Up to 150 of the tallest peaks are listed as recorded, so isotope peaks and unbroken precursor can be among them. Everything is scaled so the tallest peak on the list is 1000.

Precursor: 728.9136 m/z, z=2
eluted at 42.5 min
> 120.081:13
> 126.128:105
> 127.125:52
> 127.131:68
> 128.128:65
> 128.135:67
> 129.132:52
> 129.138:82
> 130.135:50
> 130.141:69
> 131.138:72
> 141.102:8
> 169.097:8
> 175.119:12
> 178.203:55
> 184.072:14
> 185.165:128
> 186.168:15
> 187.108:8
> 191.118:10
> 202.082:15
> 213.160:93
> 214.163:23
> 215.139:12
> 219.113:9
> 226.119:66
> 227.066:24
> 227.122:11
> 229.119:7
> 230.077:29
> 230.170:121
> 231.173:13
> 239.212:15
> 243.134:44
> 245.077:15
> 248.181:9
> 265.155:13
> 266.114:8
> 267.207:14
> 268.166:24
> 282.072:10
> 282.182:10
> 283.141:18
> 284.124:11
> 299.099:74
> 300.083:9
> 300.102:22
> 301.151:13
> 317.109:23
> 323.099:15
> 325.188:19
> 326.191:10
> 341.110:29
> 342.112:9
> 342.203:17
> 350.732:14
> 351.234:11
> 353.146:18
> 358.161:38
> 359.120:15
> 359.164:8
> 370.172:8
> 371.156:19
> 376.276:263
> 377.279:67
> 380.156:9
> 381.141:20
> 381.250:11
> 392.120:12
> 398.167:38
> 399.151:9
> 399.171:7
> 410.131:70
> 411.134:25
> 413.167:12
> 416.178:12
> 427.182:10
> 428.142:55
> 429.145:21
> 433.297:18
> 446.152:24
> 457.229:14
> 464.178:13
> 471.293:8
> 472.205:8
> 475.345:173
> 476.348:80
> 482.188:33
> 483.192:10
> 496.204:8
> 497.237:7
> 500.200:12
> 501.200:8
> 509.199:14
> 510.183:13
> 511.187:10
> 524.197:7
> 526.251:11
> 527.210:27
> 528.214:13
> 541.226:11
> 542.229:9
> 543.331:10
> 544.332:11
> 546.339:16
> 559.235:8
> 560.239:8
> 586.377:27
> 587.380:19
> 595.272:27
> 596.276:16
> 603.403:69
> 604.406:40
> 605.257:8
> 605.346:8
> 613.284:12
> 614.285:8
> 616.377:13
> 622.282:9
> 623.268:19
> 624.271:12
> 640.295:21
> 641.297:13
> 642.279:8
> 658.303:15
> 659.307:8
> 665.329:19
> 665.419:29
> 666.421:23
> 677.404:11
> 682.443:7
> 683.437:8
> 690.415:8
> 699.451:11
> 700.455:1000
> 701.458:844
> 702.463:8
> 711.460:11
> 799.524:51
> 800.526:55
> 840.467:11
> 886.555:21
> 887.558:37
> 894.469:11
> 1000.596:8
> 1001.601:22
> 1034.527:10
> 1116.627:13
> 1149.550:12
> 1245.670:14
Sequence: VLEDNSVPQVK(+229.16)
Reliability: very strong, 99%
Close rivals: none found
Modifications: a TMT 6/10/11-plex tag on K11
Molecular formula: C61[13C]4H110N15[15N]O21
Theoretical neutral mass: 1455.8136 Da
Mass error: -0.7 ppm
Bond coverage: 9 of 10
Measured neutral mass: 1455.813 Da
Stretches of unproven order: V1-L2
What each peak is:
tag reporter	126.128
tag reporter	127.125
tag reporter	127.131
tag reporter	128.128
tag reporter	128.135
tag reporter	129.132
tag reporter	129.138
tag reporter	130.135
tag reporter	130.141
tag reporter	131.138
internal SV-H2O	169.097
internal NS-H2O	184.072
a(2)	185.165
a(2) isotope	186.168
internal SV	187.108
internal NS	202.082
b(2)	213.160
b(2) isotope	214.163
internal LE-CO	215.139
internal PQ	226.119
internal ED-H2O	227.066
internal PQ isotope	227.122
internal DN	230.077
tag ion	230.170
tag ion isotope	231.173
internal LE	243.134
internal ED	245.077
internal NSV-H2O	283.141
internal DNS-H2O	299.099
internal DNS-H2O isotope	300.102
internal NSV	301.151
internal DNS	317.109
internal VPQ	325.188
internal EDN-H2O	341.110
internal EDN-H2O isotope	342.112
b(3)	342.203
internal LED	358.161
internal EDN	359.120
internal LED isotope	359.164
y(1)	376.276
y(1) isotope	377.279
internal DNSV	416.178
internal EDNS	446.152
b(4)	457.229
internal LEDN	472.205
y(2)	475.345
y(2) isotope	476.348
y(3)-NH3	586.377
y(3)-NH3 isotope	587.380
y(3)	603.403
y(3) isotope	604.406
b(6)-H2O	640.295
b(6)-H2O isotope	641.297
b(6)	658.303
b(6) isotope	659.307
y(4)-H2O	682.443
y(4)	700.455
y(4) isotope	701.458
y(4) 2nd isotope	702.463
y(5)	799.524
y(6)	886.555
y(7)	1000.596

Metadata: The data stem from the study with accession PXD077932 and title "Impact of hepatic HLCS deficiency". The analysed material came from Mus musculus. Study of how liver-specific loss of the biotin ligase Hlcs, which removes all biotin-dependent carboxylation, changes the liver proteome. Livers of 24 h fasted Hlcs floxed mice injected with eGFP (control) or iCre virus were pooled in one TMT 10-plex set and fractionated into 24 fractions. The protease used was trypsin. MS instrument: Orbitrap Fusion Lumos | fragmentation: HCD.